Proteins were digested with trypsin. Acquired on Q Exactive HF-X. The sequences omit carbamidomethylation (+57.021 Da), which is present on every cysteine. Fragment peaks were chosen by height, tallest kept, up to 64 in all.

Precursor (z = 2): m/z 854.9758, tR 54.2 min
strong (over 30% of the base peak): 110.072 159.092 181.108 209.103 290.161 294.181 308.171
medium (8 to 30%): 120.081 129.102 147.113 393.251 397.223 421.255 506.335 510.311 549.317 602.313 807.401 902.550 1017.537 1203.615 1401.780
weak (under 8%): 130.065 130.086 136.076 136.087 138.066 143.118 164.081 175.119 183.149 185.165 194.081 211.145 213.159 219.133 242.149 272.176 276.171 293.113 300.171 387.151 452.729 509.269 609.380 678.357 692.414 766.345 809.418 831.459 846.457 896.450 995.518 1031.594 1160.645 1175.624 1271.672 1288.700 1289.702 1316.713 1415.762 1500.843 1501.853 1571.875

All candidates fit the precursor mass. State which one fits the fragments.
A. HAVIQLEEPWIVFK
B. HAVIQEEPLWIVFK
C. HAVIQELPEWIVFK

Answer: B (HAVIQEEPLWIVFK). The b and y ion matches total 20 for A, 25 for B and 22 for C.

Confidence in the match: almost certain, 99%
Interpreted peaks: 209.103 (b2), 308.171 (b3), 159.092 (Imm-W), 290.161 (b3-18), 110.072 (Imm-H), 294.181 (y2), 181.108 (a2), 393.251 (y3), 1017.537 (b9), 807.401 (b7), 421.255 (b4), 147.113 (y1), 129.102 (y1-18), 902.550 (y7), 397.223 (internal-PLW), 1203.615 (b10), 506.335 (y4), 602.313 (b10^2), 120.081 (Imm-F), 1401.780 (y11), 549.317 (b5), 510.311 (internal-PLWI), 130.086 (y1-17), 692.414 (y5), 678.357 (b6), 1501.853 (y12 iso1), 609.380 (internal-PLWIV), 1500.843 (y12), 452.729 (b8^2), 1289.702 (y10 iso1), 1288.700 (y10), 1160.645 (y9), 1316.713 (b11), 276.171 (y2-18), 300.171 (internal-LW), 272.176 (internal-LW-28), 242.149 (internal-IQ), 1031.594 (y8), 1175.624 (a10), 213.159 (internal-VI), 1271.672 (y10-17), 211.145 (internal-PL), 509.269 (b9^2), 387.151 (internal-QEE), 1415.762 (b12), 1571.875 (y13), 183.149 (internal-PL-28), 846.457 (prec-17^2), 185.165 (internal-VI-28)